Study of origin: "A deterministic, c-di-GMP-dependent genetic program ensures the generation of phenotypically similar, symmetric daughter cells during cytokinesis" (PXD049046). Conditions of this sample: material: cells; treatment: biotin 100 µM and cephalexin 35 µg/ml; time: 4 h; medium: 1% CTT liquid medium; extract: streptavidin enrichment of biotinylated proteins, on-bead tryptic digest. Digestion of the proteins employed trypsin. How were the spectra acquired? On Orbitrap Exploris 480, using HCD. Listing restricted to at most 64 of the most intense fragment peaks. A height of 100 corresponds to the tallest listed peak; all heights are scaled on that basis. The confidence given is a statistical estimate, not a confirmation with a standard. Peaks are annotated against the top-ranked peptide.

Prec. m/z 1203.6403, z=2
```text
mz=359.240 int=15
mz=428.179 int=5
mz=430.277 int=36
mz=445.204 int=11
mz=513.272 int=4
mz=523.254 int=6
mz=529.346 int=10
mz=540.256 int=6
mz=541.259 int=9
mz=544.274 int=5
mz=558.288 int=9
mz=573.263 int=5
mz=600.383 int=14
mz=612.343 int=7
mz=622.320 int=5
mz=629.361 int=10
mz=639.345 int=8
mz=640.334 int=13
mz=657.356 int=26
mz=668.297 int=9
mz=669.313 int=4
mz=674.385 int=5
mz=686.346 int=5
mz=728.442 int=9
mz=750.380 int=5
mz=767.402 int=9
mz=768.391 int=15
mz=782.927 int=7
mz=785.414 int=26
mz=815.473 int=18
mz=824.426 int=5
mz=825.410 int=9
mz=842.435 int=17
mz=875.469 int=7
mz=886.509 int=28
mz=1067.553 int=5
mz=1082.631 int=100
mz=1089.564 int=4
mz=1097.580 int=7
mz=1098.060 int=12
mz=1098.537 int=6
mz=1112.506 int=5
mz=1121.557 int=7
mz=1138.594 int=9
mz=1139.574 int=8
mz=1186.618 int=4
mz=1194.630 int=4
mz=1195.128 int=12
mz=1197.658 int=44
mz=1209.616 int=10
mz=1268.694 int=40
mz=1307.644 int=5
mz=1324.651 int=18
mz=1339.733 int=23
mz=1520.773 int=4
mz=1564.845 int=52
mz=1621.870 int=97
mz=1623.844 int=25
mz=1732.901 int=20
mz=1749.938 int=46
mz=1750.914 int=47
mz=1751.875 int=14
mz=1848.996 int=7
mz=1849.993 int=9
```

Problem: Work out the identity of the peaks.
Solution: 359.240 -> y3, 430.277 -> y4, 529.346 -> y5, 600.383 -> y6, 728.442 -> y7, 815.473 -> y8, 886.509 -> y9, 1082.631 -> y11, 1197.658 -> y12, 1268.694 -> y13, 1339.733 -> y14, 1564.845 -> y16, 782.927 -> y16^2, 1621.870 -> y17, 1749.938 -> y18, 875.469 -> y18^2, 1848.996 -> y19, 558.288 -> b6, 657.356 -> b7, 785.414 -> b8, 842.435 -> b9, 1067.553 -> b11, 1138.594 -> b12, 1209.616 -> b13, 1324.651 -> b14, 1520.773 -> b16, 1732.901 -> y18-NH3, 541.259 -> b6-NH3, 639.345 -> b7-H2O, 640.334 -> b7-NH3, 767.402 -> b8-H2O, 768.391 -> b8-NH3, 824.426 -> b9-H2O, 825.410 -> b9-NH3, 1121.557 -> b12-NH3, 629.361 -> a7, 1194.630 -> precursor-H2O^2, 1195.128 -> precursor-NH3^2, 1849.993 -> y19 iso1

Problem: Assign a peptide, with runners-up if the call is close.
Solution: LVGSSNVQGPQAADPVASQAVAIAR - very strong